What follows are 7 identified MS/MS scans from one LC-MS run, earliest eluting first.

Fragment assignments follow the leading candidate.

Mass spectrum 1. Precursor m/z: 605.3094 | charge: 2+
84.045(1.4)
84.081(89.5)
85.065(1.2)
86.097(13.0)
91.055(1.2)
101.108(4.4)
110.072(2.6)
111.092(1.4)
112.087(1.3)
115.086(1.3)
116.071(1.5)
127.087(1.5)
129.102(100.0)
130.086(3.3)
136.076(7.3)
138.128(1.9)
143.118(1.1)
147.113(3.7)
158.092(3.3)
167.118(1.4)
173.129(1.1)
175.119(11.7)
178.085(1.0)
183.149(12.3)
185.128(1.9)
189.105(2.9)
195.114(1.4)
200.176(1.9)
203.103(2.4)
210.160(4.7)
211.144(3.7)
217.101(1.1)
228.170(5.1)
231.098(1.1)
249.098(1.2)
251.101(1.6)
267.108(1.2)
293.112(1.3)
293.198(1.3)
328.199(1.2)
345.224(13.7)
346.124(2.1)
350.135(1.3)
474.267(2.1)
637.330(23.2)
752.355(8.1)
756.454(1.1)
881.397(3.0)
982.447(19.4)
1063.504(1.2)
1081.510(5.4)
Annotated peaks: 175.119 -> y1 +R; 345.224 -> y3 +GL; 474.267 -> y4 +E; 637.330 -> y5 +Y; 752.355 -> y6 +D; 881.397 -> y7 +E; 982.447 -> y8 +T; 1081.510 -> y9 +V; 228.170 -> b2 +KV; 158.092 -> y1-NH3; 328.199 -> y3-NH3; 1063.504 -> y9-H2O; 210.160 -> b2-H2O; 211.144 -> b2-NH3; 101.108 -> a1; 200.176 -> a2; 346.124 -> int TED; 350.135 -> int YEG; 84.045 -> E-H2O immonium; 84.081 -> K-NH3 immonium; 86.097 -> L/I immonium; 112.087 -> R-NH3 immonium; 136.076 -> Y immonium
Best hit: KVTEDYEGLR - 99%
Elemental formula: C52H84N14O19; Matched intensity: 60%; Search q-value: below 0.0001; Protein's organism: Priestia megaterium; Precursor neutral mass: 1208.604 Da; Residues the ladder does not order: G8-L9

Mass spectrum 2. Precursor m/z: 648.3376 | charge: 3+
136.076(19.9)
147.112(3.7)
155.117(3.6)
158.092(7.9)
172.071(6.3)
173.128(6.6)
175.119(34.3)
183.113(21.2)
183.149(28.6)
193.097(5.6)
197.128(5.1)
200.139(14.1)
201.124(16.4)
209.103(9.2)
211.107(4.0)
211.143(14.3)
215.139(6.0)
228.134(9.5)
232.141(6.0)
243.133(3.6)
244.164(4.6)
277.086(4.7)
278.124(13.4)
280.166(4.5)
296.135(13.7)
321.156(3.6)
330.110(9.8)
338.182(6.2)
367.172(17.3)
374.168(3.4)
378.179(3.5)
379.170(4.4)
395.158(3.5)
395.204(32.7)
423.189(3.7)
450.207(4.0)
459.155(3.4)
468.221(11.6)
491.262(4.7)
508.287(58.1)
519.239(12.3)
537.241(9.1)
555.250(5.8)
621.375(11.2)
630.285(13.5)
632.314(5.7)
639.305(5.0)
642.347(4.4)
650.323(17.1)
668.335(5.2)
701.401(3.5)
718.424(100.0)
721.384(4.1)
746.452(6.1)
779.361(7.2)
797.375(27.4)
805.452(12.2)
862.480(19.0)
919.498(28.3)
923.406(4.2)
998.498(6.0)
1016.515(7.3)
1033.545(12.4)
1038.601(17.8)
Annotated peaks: 175.119 -> y1 +R; 338.182 -> y2 +Y; 395.204 -> y3 +G; 508.287 -> y4 +L; 621.375 -> y5 +I; 718.424 -> y6 +P; 805.452 -> y7 +S; 862.480 -> y8 +G; 919.498 -> y9 +G; 1033.545 -> y10 +N; 296.135 -> b3 +SAH; 367.172 -> b4 +A; 468.221 -> b5 +T; 555.250 -> b6 +S; 668.335 -> b7 +L; 797.375 -> b8 +E; 158.092 -> y1-NH3; 321.156 -> y2-NH3; 378.179 -> y3-NH3; 491.262 -> y4-NH3; 701.401 -> y6-NH3; 1016.515 -> y10-NH3; 278.124 -> b3-H2O; 450.207 -> b5-H2O; 537.241 -> b6-H2O; 650.323 -> b7-H2O; 779.361 -> b8-H2O; 172.071 -> int NG; 173.128 -> int SL-CO; 183.113 -> int SL-H2O; 183.149 -> int PI-CO; 200.139 -> int LN-CO; 201.124 -> int SL; 209.103 -> int AH; 211.143 -> int PI; 215.139 -> int LE-CO; 228.134 -> int LN; 243.133 -> int LE; 136.076 -> Y immonium
Best hit: SAHATSLELNGGSPILGYR - 99%
Elemental formula: C84H135N25O28; Matched intensity: 81%; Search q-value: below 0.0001; Protein's organism: Priestia megaterium; Precursor neutral mass: 1941.991 Da; Residues the ladder does not order: S1-H3

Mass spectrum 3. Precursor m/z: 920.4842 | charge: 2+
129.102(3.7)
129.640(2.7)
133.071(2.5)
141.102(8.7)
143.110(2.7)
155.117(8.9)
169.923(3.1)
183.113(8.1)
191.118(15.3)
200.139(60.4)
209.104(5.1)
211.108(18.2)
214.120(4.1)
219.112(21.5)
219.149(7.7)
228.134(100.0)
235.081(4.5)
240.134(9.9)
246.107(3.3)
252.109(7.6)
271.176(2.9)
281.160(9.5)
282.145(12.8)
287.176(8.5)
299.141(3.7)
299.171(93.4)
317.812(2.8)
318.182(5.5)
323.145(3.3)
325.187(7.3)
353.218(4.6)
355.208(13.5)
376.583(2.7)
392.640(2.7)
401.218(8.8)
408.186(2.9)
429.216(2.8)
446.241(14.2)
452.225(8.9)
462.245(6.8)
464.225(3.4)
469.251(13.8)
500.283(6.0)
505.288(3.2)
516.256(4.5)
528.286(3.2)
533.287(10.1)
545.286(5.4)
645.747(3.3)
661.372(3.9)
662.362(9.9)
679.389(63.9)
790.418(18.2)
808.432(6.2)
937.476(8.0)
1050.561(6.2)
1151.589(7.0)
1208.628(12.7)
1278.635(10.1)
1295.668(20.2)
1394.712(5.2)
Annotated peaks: 355.208 -> y3 +HAK; 469.251 -> y4 +N; 679.389 -> y6 +PI; 808.432 -> y7 +E; 937.476 -> y8 +E; 1050.561 -> y9 +L; 1208.628 -> y11 +GT; 1295.668 -> y12 +S; 1394.712 -> y13 +V; 228.134 -> b2 +NI; 299.171 -> b3 +A; 446.241 -> b4 +F; 790.418 -> b8; 129.102 -> y1-H2O; 452.225 -> y4-NH3; 662.362 -> y6-NH3; 1278.635 -> y12-NH3; 211.108 -> b2-NH3; 281.160 -> b3-H2O; 282.145 -> b3-NH3; 429.216 -> b4-NH3; 528.286 -> b5-NH3; 200.139 -> a2; 271.176 -> a3; 191.118 -> int AF-CO; 209.104 -> int HA; 219.112 -> int AF; 246.107 -> int SGT; 252.109 -> int NH; 318.182 -> int AFV; 323.145 -> int NHA; 325.187 -> int PIN; 462.245 -> int PINH; 533.287 -> int PINHA
Best hit: NIAFVSGTLEEPINHAK - 99%
Elemental formula: C82H130N22O26; Matched intensity: 82%; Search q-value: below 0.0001; Protein's organism: Priestia megaterium; Precursor neutral mass: 1838.954 Da; Residues the ladder does not order: N1-I2, G7-T8, P12-I13, H15-K17

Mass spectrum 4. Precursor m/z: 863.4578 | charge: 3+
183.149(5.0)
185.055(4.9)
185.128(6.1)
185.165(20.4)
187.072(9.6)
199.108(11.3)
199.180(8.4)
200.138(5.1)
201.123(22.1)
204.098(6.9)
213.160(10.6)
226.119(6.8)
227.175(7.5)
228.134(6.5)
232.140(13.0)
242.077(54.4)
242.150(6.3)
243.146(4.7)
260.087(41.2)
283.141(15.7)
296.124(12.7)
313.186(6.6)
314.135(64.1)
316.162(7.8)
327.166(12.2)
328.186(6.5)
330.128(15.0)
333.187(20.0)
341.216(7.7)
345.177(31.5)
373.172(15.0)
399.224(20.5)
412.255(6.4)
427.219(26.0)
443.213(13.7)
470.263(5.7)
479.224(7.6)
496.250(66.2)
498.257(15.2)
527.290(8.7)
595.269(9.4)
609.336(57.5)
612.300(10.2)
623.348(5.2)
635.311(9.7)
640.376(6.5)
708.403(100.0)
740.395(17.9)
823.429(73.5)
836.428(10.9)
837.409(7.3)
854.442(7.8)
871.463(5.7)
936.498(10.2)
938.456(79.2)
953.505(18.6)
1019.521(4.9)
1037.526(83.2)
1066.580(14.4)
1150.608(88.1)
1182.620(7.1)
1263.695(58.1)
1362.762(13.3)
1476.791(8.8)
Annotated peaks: 232.140 -> y2 +GR; 333.187 -> y3 +T; 496.250 -> y4 +Y; 609.336 -> y5 +L; 708.403 -> y6 +V; 823.429 -> y7 +D; 938.456 -> y8 +D; 1037.526 -> y9 +V; 1150.608 -> y10 +L; 1263.695 -> y11 +I; 1362.762 -> y12 +V; 1476.791 -> y13 +N; 260.087 -> b3 +GSD; 373.172 -> b4 +I; 316.162 -> y3-NH3; 479.224 -> y4-NH3; 1019.521 -> y9-H2O; 623.348 -> y11-H2O^2+; 242.077 -> b3-H2O; 345.177 -> a4; 185.128 -> int IA; 185.165 -> int VI-CO; 199.108 -> int PT; 199.180 -> int IL-CO; 213.160 -> int VI; 227.175 -> int IL; 243.146 -> int NK; 296.124 -> int PTD-H2O; 314.135 -> int PTD; 328.186 -> int LVD; 330.128 -> int VDD; 427.219 -> int DIPT; 443.213 -> int LVDD; 498.257 -> int PTDIA; 612.300 -> int PTDIAN
Best hit: GSDIPTDIANKNVILVDDVLYTGR - 99%
Elemental formula: C113H186N30O39; Matched intensity: 79%; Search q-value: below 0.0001; Protein's organism: Priestia megaterium; Precursor neutral mass: 2587.352 Da; Residues the ladder does not order: G1-D3, P5-K11, G23-R24

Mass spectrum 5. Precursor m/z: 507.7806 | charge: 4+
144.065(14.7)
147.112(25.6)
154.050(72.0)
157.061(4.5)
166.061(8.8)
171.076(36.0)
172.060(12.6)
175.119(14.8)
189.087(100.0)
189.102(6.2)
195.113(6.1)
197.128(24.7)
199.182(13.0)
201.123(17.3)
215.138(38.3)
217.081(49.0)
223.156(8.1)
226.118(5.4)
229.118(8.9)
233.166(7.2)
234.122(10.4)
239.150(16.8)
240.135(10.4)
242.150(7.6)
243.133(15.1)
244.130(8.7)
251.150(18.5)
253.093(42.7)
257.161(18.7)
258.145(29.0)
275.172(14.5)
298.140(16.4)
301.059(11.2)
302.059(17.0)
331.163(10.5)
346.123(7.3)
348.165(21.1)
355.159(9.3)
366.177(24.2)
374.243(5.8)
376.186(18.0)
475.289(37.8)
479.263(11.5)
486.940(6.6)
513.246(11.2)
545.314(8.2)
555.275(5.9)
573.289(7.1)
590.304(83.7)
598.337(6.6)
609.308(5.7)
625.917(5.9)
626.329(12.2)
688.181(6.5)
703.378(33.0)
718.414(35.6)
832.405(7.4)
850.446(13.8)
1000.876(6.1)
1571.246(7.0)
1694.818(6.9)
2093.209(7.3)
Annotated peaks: 147.112 -> y1 +K; 275.172 -> y2 +Q; 475.289 -> y4 +SL; 590.304 -> y5 +D; 718.414 -> y6 +K; 217.081 -> b2 +SE; 346.123 -> b3 +E; 257.161 -> y2-H2O; 258.145 -> y2-NH3; 573.289 -> y5-NH3; 189.087 -> a2; 331.163 -> int KDS; 366.177 -> int LHD; 374.243 -> int LFL; 376.186 -> int DLF; 479.263 -> int LLHD; 513.246 -> int HDLF
Best hit: SEELLHDLFLIKDSLQK - 90%
Elemental formula: C92H150N22O29; Matched intensity: 43%; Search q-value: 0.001; Protein's organism: Priestia megaterium; Precursor neutral mass: 2027.093 Da; Residues the ladder does not order: S1-E2, L4-I11, S14-L15

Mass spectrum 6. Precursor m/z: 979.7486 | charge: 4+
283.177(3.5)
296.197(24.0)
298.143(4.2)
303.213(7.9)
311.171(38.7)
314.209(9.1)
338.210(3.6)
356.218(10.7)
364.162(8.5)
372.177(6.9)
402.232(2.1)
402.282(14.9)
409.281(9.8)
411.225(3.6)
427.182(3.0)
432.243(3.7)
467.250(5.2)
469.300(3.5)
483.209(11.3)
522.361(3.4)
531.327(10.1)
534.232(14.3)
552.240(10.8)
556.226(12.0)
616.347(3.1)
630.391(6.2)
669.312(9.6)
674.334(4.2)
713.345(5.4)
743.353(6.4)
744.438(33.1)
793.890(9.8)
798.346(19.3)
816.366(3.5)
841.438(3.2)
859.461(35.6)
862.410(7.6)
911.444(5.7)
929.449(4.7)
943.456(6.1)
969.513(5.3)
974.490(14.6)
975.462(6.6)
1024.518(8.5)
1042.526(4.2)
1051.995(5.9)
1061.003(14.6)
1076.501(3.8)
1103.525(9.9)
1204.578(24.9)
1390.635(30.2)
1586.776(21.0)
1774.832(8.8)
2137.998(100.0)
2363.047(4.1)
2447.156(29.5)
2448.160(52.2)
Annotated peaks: 303.213 -> y2 +RK; 402.282 -> y3 +V; 531.327 -> y4 +E; 630.391 -> y5 +V; 744.438 -> y6 +N; 859.461 -> y7 +D; 974.490 -> y8 +D; 1103.525 -> y9 +E; 1204.578 -> y10 +T; 1390.635 -> y12 +GE; 1586.776 -> y14 +PV; 793.890 -> y14^2+; 1774.832 -> y16 +ST; 2137.998 -> y19 +PHE; 713.345 -> y19^3+; 2448.160 -> y22 +PNV; 816.366 -> b7; 929.449 -> b8 +L; 1042.526 -> b9 +L; 841.438 -> y7-H2O; 943.456 -> y17-H2O^2+; 1061.003 -> y19-NH3^2+; 298.143 -> b3-H2O; 427.182 -> b4-H2O; 556.226 -> b5-H2O; 669.312 -> b6-H2O; 798.346 -> b7-H2O; 911.444 -> b8-H2O; 1024.518 -> b9-H2O; 296.197 -> int LLS-H2O; 311.171 -> int PNV; 314.209 -> int LLS; 338.210 -> int LEL-H2O; 356.218 -> int LEL; 364.162 -> int PHE; 372.177 -> int EEL; 469.300 -> int LELL; 552.240 -> int PHEST
Best hit: SVEEELELLLLSIPNVPHESTPVGETEDDNVEVRK - 99%
Elemental formula: C169H275N43O63; Matched intensity: 82%; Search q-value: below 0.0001; Protein's organism: Priestia megaterium; Precursor neutral mass: 3914.965 Da; Residues the ladder does not order: S1-E7, L10-I13, P14-V16, P17-E19, S20-T21, P22-V23, G24-E25, R34-K35

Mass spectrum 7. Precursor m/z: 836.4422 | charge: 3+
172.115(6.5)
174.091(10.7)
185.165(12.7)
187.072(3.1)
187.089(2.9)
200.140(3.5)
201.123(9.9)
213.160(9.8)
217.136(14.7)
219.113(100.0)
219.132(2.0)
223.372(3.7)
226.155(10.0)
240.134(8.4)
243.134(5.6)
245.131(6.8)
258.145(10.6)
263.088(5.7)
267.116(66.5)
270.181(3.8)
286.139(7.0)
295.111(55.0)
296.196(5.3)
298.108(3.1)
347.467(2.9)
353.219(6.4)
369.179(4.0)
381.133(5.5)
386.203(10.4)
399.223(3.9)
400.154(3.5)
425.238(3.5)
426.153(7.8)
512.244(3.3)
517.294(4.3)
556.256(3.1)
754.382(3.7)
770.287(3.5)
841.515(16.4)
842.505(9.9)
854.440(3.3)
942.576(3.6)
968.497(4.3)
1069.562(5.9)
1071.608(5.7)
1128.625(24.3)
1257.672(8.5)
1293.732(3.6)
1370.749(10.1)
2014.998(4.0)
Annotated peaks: 517.294 -> y4; 841.515 -> y7 +PKV; 942.576 -> y8 +T; 1071.608 -> y9 +E; 1128.625 -> y10 +G; 1257.672 -> y11 +E; 1370.749 -> y12 +L; 295.111 -> b2 +YM; 426.153 -> b3 +M; 258.145 -> y2-NH3; 386.203 -> y3-H2O; 267.116 -> a2; 185.165 -> int VL-CO; 187.072 -> int EG; 201.123 -> int LS; 213.160 -> int VL; 217.136 -> int MI-CO; 226.155 -> int PK; 243.134 -> int IE; 245.131 -> int MI; 263.088 -> int MM; 270.181 -> int GVL; 286.139 -> int EGV; 399.223 -> int IEGV
Best hit: YMMIEGVLSLLEGETPKVIEQK - 90%
Elemental formula: C112H187N25O35S2; Matched intensity: 59%; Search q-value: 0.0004; Protein's organism: Priestia megaterium; Precursor neutral mass: 2506.305 Da; Residues the ladder does not order: Y1-M2, I4-L10, P16-V18, I19-K22

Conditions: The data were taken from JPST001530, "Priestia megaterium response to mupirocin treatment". Taxon: Priestia megaterium NBRC 15308 = ATCC 14581. The sample: strain: NBRC 15308 (ATCC 14581). The digesting enzyme was trypsin. Source instrument: Q Exactive.